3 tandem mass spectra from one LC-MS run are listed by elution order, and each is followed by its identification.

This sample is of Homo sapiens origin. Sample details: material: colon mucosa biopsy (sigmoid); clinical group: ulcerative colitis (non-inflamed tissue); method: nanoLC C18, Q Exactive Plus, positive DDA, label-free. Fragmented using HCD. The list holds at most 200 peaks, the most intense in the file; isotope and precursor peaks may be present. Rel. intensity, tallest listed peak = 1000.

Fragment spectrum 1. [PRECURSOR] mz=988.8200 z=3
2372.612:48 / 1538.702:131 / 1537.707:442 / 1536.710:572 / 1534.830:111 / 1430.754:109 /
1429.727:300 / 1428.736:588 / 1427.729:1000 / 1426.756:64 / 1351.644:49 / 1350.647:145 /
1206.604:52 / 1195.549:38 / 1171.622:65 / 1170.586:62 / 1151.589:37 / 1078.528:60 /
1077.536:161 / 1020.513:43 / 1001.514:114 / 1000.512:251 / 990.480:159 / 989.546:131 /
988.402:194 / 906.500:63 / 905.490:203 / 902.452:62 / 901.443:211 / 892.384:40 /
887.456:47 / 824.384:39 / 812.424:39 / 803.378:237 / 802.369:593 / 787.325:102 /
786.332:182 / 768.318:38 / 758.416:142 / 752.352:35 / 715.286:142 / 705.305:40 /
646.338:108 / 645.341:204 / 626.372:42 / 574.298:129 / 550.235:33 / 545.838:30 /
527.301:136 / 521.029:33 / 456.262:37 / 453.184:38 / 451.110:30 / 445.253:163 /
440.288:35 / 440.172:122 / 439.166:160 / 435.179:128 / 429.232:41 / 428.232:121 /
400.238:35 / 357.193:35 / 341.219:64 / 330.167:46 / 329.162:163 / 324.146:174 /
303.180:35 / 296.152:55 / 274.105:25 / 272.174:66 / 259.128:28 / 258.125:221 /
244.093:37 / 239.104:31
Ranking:
  (ac)-VC(cam)LVLSVVGTAWTADSGEGDFLAEGGGVR [high]
Ions assigned:
  244.09 int(GEG)
  274.11 int(ADS)
  428.23 y5-NH3
  429.23 y5-NH3 13C
  445.25 y5
  574.30 y6
  645.34 y7
  758.42 y8
  887.46 y9-H2O
  905.49 y9
  906.50 y9 13C
  1020.51 y10
  1077.54 y11
  1206.60 y12
  1350.65 y14
  1351.64 y14 13C
  1536.71 y16
  1537.71 y16 13C
  1538.70 y16 13C2

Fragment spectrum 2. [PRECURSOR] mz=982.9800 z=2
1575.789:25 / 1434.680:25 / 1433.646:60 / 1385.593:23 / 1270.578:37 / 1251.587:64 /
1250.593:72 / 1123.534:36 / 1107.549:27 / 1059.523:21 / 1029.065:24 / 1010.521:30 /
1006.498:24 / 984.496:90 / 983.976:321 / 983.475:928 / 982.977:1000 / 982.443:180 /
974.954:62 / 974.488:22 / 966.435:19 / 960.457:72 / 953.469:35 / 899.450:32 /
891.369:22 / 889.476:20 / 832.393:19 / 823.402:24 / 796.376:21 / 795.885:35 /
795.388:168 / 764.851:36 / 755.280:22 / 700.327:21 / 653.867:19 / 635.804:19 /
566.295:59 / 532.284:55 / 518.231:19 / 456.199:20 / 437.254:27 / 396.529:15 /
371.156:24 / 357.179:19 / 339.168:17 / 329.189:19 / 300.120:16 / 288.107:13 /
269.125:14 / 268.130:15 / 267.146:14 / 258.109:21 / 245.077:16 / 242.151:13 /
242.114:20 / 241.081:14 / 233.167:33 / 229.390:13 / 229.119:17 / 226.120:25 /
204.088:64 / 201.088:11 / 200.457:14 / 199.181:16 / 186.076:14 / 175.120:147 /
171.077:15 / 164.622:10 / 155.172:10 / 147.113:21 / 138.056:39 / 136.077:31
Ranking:
  FLDRYFYHQEEYVR [high]
Ions assigned:
  136.08 immonium Y
  175.12 y1
  229.12 int(LD)
  233.17 a2
  258.11 int(QE)
  437.25 y3
  532.28 b4
  566.30 y4
  635.80 b9++
  700.33 b10++
  764.85 b11++
  795.39 y11++
  795.89 y11++ 13C
  823.40 y6
  960.46 y7
  982.98 parent++
  983.48 parent++ 13C
  983.98 parent++ 13C2
  1123.53 y8
  1270.58 b9
  1433.65 y10

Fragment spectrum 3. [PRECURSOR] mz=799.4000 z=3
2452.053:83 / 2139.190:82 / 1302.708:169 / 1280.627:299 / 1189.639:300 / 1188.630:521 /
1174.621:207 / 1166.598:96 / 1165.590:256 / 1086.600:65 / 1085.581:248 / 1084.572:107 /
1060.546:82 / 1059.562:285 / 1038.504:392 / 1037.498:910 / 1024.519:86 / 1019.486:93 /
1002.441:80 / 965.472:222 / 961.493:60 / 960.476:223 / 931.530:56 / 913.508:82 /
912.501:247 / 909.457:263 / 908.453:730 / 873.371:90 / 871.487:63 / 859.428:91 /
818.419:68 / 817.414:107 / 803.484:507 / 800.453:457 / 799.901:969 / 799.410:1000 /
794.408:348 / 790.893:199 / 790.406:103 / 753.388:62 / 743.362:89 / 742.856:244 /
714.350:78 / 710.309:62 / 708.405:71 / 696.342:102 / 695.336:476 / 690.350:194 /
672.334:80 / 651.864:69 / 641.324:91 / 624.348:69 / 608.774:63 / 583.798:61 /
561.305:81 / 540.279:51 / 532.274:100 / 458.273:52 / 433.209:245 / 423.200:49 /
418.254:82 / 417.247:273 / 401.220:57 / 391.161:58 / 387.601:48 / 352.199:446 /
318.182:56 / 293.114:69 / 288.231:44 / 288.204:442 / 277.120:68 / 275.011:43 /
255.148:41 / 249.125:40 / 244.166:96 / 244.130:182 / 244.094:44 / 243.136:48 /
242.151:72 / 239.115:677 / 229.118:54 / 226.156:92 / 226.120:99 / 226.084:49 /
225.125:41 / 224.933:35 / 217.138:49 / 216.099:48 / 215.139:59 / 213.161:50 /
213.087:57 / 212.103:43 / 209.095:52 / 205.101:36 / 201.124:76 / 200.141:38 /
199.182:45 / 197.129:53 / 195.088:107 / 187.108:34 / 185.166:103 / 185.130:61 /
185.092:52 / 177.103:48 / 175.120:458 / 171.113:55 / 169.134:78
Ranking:
  IC(cam)M(ox)LHKLGFDKENVYDELR [very high]
Ions assigned:
  175.12 y1
  288.20 y2
  318.18 int(LGF)
  417.25 y3
  418.25 y3 13C
  433.21 int(LGFD)
  532.27 y4
  695.34 y5
  696.34 y5 13C
  714.35 y11++
  742.86 y12++
  743.36 y12++ 13C
  790.41 y13-H2O++
  790.89 y13-NH3++
  794.41 y6
  908.45 y7
  909.46 y7 13C
  1019.49 y8-H2O
  1037.50 y8
  1038.50 y8 13C
  1165.59 y9
  1166.60 y9 13C
  1280.63 y10